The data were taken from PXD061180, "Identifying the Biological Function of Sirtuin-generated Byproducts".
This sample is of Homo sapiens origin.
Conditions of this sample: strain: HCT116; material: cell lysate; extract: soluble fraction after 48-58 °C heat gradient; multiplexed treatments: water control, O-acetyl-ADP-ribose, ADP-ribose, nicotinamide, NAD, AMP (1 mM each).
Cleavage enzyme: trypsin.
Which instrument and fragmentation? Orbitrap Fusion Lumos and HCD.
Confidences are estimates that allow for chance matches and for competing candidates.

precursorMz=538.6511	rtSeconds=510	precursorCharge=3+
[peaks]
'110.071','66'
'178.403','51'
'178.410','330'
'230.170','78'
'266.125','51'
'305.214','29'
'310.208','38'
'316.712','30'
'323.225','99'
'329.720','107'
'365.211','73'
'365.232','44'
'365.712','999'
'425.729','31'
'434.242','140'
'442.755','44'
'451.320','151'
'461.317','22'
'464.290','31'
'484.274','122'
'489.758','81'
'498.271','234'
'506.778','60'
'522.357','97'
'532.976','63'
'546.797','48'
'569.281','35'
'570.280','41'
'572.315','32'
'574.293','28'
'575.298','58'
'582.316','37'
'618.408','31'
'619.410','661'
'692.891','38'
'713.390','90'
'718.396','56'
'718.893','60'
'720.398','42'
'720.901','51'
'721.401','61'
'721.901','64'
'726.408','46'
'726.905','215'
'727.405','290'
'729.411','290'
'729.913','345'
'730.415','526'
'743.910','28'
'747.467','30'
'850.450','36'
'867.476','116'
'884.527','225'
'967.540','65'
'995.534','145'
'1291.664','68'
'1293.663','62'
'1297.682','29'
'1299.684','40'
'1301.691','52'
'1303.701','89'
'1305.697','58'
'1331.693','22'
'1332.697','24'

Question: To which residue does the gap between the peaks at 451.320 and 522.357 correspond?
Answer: Gap: 71.037 | Match: alanine (A) | Residue mass: 71.037

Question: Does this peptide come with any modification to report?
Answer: Yes: a TMTpro tag on the N-terminus and a TMTpro tag on K9.

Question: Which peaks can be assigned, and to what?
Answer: 110.071 is imm. H, 266.125 is internal HQ, 305.214 is intact tag, 310.208 is y3^2, 365.712 is b4^2, 425.729 is b5-NH3^2, 434.242 is b5^2, 451.320 is y1, 461.317 is b1, 489.758 is b6-NH3^2, 498.271 is b6^2, 522.357 is y2, 532.976 is p-NH3^3, 546.797 is b7^2, 582.316 is b8^2, 619.410 is y3, 713.390 is b4-NH3, 730.415 is b4, 747.467 is y4, 850.450 is b5-NH3, 867.476 is b5, 884.527 is y5, 967.540 is a6, 995.534 is b6

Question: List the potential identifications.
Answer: (+304.21)-RGPDHQPAK(+304.21) 99%

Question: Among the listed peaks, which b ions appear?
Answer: b1, b4, b5, b6, b7 and b8.